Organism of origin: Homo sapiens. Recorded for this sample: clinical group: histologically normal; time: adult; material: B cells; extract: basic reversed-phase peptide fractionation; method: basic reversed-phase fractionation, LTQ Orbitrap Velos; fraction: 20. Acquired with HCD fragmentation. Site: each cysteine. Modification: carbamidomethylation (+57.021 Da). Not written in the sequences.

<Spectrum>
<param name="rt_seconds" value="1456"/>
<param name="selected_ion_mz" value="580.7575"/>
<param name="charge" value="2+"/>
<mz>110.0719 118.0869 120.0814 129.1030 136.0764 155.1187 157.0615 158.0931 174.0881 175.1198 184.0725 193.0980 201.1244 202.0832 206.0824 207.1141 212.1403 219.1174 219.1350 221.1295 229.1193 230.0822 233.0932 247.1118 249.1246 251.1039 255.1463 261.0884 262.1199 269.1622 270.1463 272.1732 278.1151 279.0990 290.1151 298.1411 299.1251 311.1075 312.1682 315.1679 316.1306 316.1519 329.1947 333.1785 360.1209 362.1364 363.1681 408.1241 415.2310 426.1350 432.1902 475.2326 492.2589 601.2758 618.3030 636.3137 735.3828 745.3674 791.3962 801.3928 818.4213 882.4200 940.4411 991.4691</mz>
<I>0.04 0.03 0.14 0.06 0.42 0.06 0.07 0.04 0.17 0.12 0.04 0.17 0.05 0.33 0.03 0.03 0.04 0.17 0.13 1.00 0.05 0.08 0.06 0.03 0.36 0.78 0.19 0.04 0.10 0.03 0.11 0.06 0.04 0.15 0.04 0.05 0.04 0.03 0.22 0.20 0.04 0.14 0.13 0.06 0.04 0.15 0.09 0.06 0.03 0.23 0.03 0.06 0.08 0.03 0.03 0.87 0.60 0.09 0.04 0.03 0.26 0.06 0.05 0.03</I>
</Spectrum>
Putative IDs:
#1 DYM(+15.99)VGSYGPR	99%
PTMs: oxidation on M3 | Formula: C50H73N13O17S | Calculated mass: 1159.4968 Da | Precursor mass error: +3.1 ppm | Taxon: Homo sapiens | Order not fixed by the main ion series: D1-Y2, G5-S6
Assigned peaks: imm Y (136.0764), y_1-NH3 (158.0931), y_1 (175.1198), int. M(+15.99)V-CO (219.1174), int. M(+15.99)V (247.1118), a_2 (251.1039), y_2-NH3 (255.1463), b_2-H2O (261.0884), y_2 (272.1732), b_2 (279.0990), int. YM(+15.99) (311.1075), y_3-NH3 (312.1682), y_3 (329.1947), b_3-CH4SO (362.1364), b_3-H2O (408.1241), b_3 (426.1350), y_4-NH3 (475.2326), y_4 (492.2589), y_6-H2O (618.3030), y_6 (636.3137), y_7 (735.3828), y_8-CH4SO (818.4213), y_8 (882.4200)